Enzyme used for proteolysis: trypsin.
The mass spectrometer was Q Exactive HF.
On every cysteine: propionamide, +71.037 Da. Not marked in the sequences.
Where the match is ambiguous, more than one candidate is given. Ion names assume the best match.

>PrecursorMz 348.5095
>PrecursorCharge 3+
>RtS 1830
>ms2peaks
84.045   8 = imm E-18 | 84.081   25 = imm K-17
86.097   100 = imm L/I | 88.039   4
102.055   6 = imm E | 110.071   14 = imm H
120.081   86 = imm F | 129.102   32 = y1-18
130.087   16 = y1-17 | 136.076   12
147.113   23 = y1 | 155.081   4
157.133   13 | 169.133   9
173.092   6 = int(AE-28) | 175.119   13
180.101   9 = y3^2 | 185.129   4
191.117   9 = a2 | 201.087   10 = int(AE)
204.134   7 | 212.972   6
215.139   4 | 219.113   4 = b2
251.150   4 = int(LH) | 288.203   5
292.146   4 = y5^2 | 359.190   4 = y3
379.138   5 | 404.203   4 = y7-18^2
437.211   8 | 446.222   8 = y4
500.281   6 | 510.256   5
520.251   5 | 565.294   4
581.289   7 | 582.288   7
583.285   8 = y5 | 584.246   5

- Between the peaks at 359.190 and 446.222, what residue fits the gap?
  The difference is 87.032, which corresponds to serine (S), residue mass 87.032.

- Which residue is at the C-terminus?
  Lysine, symbol K.

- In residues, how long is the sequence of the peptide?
  Residue count: 9.

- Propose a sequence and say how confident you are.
  FAELHSPN(+0.98)K - 98%

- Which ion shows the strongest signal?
  The ion imm L/I accounts for m/z 86.097: the immonium ion of leucine or isoleucine.